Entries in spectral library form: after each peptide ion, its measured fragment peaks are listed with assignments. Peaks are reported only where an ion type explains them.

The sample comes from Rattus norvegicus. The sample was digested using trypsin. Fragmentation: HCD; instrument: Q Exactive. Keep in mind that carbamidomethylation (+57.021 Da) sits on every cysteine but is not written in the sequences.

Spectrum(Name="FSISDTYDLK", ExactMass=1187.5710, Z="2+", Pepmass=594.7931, moz=np.array([147.113,207.112,217.099,235.107,260.197,304.114,375.224,380.144,495.169,639.333,754.360,823.390,841.393,954.475,1041.517]), i=np.array([33,70,16,40,32,10,19,17,9,24,27,12,100,49,37]), ann=["y1","a2","b2-H2O","b2","y2","int(SDT)","y3","int(DTY)","int(DTYD)","y5","y6","y7-H2O","y7","y8","y9"])
Conf.: confident

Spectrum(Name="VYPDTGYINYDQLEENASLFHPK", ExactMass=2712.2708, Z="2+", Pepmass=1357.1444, moz=np.array([147.113,213.087,226.156,235.120,235.145,244.165,263.139,285.134,314.134,322.141,363.214,371.154,381.224,506.222,528.290,534.216,633.287,641.375,647.303,728.406,778.339,796.347,799.452,909.426,913.488,1042.528,1171.579,1217.560,1226.072,1226.574,1284.648,1395.679,1412.702,1527.746,1690.808,1787.816,1788.818,1804.847,2080.988]), i=np.array([12,26,9,11,32,70,17,9,37,14,10,12,41,43,21,54,15,10,33,23,9,20,12,10,23,38,42,19,17,29,40,19,42,63,41,12,14,100,15]), ann=["y1","int(PD)","y2-H2O","int(HP)","a2","y2","b2","int(FH)","int(PDT)","int(TGY)","y3-H2O","int(PDTG)","y3","int(INYD)","y4","int(PDTGY)","b6","y5","int(PDTGYI)","y6","b7-H2O","b7","y7","b8","y8","y9","y10","y21-NH3^2","y21^2","b21-H2O^2","y11","y12-NH3","y12","y13","y14","y15-NH3","y15-NH3+i","y15","y17"])
Conf.: confident

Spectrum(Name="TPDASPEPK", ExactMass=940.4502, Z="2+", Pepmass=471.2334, moz=np.array([147.112,171.113,199.108,226.155,244.166,314.136,324.154,355.201,385.168,420.708,557.287,597.249,628.329,680.282,743.353,840.404]), i=np.array([38,37,20,18,100,8,5,4,9,39,13,18,21,6,56,13]), ann=["y1","a2","b2","y2-H2O","y2","b3","int(PEP)","y3-H2O","b4","y8^2","y5","int(PDASPE)","y6","b7-H2O","y7","y8"])
Conf.: confident

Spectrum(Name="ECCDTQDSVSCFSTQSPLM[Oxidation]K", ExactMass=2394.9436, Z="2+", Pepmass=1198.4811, moz=np.array([272.070,276.065,290.082,294.146,432.098,440.285,504.284,527.316,547.128,591.313,648.174,666.190,719.377,756.427,776.233,820.415,843.455,891.268,907.456,909.274,978.291,979.286,990.521,1054.529,1214.554,1237.584,1301.593,1400.634,1423.682,1487.675,1602.695]), i=np.array([25,16,16,25,13,22,100,16,12,74,64,12,13,13,19,20,14,12,43,18,16,18,16,21,27,44,81,18,14,32,31]), ann=["b2-H2O","int(CD)","b2","y2","b3-H2O","y4-CH4SO","y4","y5-CH4SO","b4-H2O","y5","b5-H2O","b5","y6","y7-CH4SO","b6-H2O","y7","y8-CH4SO","b7-H2O","y8","b7","b8-H2O","b8-NH3","y9-CH4SO","y9","y10","y11-CH4SO","y11","y12","y13-CH4SO","y13","y14"])
Conf.: confident

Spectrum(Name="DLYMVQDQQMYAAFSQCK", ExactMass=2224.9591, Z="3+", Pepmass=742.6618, moz=np.array([147.113,201.123,229.118,307.143,372.151,392.181,435.204,500.207,522.233,523.228,622.289,669.303,740.336,811.377,974.437,1105.480,1234.519,1252.542]), i=np.array([32,100,69,55,21,84,18,12,61,47,27,63,80,79,76,46,14,12]), ann=["y1","a2","b2","y2","int(QDQ)","b3","y3","int(QDQQ)","y4","b4","b5","y5","y6","y7","y8","y9","b10-H2O","b10"])
Conf.: confident